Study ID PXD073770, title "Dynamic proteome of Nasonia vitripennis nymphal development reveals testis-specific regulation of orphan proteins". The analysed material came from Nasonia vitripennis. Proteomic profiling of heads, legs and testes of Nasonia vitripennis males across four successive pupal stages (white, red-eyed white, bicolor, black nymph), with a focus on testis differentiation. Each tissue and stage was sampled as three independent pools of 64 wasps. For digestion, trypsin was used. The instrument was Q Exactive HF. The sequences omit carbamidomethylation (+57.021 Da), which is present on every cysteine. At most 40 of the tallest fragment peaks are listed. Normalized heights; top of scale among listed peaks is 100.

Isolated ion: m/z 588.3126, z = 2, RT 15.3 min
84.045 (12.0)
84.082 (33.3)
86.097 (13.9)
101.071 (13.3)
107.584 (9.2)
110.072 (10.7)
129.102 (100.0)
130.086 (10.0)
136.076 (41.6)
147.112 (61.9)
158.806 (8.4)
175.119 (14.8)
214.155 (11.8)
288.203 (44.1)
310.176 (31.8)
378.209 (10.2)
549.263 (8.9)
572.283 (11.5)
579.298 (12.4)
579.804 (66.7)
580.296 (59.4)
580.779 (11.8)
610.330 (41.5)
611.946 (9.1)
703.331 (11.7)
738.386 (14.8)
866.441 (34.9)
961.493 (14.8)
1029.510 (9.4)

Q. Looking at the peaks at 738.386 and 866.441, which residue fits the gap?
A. The gap is 128.055, which matches glutamine (Q), residue mass 128.059.

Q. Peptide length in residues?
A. It has 9 residues.

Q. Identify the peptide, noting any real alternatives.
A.
1. QIRPDQQYK (secure)

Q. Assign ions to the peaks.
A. [(147.112, "y1 +K"), (310.176, "y2 +Y"), (610.330, "b5"), (738.386, "b6 +Q"), (866.441, "b7 +Q"), (1029.510, "b8 +Y"), (129.102, "y1-18"), (130.086, "y1-17"), (549.263, "y4-17"), (101.071, "a1"), (214.155, "a2"), (84.045, "immonium Q-17"), (84.082, "immonium K-17"), (86.097, "immonium L/I"), (136.076, "immonium Y")]

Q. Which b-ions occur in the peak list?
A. b5, b6, b7 and b8.

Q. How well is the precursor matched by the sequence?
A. The computed m/z is 588.3120; the error is therefore +1.0 ppm.

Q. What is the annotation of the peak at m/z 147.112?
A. Identity of m/z 147.112: y1 - the last residue (K), charge 1+.

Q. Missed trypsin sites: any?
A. None were missed.